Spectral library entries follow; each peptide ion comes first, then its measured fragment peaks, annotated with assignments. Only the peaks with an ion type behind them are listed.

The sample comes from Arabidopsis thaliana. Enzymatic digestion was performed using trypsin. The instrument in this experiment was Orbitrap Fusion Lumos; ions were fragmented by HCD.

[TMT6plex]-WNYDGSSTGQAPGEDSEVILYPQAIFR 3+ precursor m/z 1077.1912
<peaks>
155.0815|74 = int. PG
175.1187|106 = y1
226.1185|73 = int. PQ
230.1701|154 = cleaved tag
284.1239|168 = int. PGE
297.1559|133 = int. QAP
322.1873|67 = y2
399.1513|411 = int. PGED
410.2404|70 = int. PQAI
416.2493|66 = b1
486.1834|88 = int. PGEDS
530.2935|122 = b2
615.2261|269 = int. PGEDSE
665.3616|59 = a3
693.3560|115 = b3
714.3951|62 = y6-NH3
731.4206|1000 = y6
808.3838|435 = b4
865.4053|136 = b5
877.4598|50 = y7-NH3
894.4844|748 = y7
924.4429|74 = a6
952.4359|207 = b6
1007.5674|597 = y8
1021.4555|91 = b7-H2O
1039.4681|151 = b7
1120.6519|521 = y9
1122.5101|63 = b8-H2O
1140.5134|122 = b8
1179.5339|49 = b9-H2O
1197.5387|124 = b9
1219.7213|231 = y10
1297.6012|145 = a10
1325.5961|647 = b10
1348.7634|86 = y11
1368.6376|145 = a11
1378.6223|51 = b11-H2O
1379.6140|73 = b11-NH3
1396.6338|682 = b11
1435.7915|129 = y12
1550.8113|87 = y13
1833.9441|128 = y16
</peaks>
Conf.: 0.99

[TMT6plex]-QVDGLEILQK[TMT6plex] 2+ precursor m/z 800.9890
<peaks>
230.1704|1000 = cleaved tag
330.2346|99 = a1
358.2296|486 = b1
376.2766|644 = y1
457.2985|210 = b2
504.3358|305 = y2
572.3256|782 = b3
617.4197|333 = y3
629.3465|154 = b4
714.4367|85 = a5
730.5040|165 = y4
742.4316|147 = b5
791.9810|114 = precursor-H2O^2+
792.4767|265 = precursor-NH3^2+
859.5464|205 = y5
871.4737|417 = b6
984.5594|258 = b7
1029.6517|602 = y7
1097.6421|236 = b8
1144.6781|220 = y8
1225.7015|160 = b9
1243.7399|268 = y9
</peaks>
Conf.: 0.99